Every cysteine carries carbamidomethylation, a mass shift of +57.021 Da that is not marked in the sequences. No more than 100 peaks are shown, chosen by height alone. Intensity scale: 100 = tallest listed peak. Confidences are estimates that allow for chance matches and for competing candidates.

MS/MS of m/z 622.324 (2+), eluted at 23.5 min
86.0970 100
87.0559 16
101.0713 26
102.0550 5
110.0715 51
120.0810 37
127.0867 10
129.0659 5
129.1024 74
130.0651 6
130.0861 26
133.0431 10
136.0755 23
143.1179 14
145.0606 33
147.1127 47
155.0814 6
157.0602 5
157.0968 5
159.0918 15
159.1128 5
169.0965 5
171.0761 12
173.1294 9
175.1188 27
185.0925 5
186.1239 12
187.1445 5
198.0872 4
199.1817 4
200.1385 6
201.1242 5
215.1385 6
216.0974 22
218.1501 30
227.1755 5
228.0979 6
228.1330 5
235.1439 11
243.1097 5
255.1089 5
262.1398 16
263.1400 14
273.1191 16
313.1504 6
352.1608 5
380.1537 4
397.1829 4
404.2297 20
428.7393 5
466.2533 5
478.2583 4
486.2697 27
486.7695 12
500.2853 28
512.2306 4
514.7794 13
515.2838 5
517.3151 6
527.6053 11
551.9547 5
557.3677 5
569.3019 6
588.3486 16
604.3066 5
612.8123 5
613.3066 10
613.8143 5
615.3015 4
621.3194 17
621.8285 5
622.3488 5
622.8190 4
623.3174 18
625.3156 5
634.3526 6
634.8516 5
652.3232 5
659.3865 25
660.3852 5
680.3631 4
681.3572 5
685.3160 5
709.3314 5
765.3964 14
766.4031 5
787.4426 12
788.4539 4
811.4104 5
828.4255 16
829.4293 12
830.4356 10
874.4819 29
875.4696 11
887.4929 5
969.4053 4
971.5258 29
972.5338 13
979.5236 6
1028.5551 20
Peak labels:
- Imm-L/I, 86.0970
- Imm-Q, 101.0713
- internal GP-CO, 127.0867
- internal GA, 129.0659
- y1-H2O, 129.1024
- y1-NH3, 130.0861
- b2, 145.0606
- y1, 147.1127
- internal GP, 155.0814
- internal PS-CO, 157.0968
- Imm-W, 159.0918
- internal PS, 185.0925
- b3-H2O, 198.0872
- y2-H2O, 200.1385
- y2-NH3, 201.1242
- b3, 216.0974
- y2, 218.1501
- b4-H2O, 255.1089
- b4, 273.1191
- internal PSQ, 313.1504
- b5-H2O, 352.1608
- y3, 404.2297
- y8-H2O 2+, 428.7393
- y9 2+, 486.2697
- y9 2+ iso1, 486.7695
- y4-NH3, 500.2853
- y10 2+, 514.7794
- y10 2+ iso1, 515.2838
- y4, 517.3151
- y5, 588.3486
- y6, 659.3865
- y6 iso1, 660.3852
- b9-H2O, 709.3314
- y7, 787.4426
- y8, 874.4819
- y9, 971.5258
- y9 iso1, 972.5338
- y10, 1028.5551
Rank 1: SGAGPSQAALWAK
Reliability: 99%
Close rivals: none
Formula: C55H86N16O17; Monoisotopic mass: 1242.6357 Da; Matched intensity: 56%; Bond coverage: 11 of 12; Protein: Nicotinate-nucleotide pyrophosphorylase [carboxylating] (QPRT, Q15274); Location: 37-49; Precursor neutral mass: 1242.633 Da; Residues the ladder does not order: S1-G2

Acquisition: Species: Homo sapiens. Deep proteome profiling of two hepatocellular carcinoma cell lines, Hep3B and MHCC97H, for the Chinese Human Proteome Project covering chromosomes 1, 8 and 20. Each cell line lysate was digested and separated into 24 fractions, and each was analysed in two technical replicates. Experimental condition: run type: fraction series; strain: Hep3B; material: cells; health: hepatocellular carcinoma; method: Q Exactive, data-dependent LC-MS/MS; fraction: fraction 6. Fragmentation technique: HCD.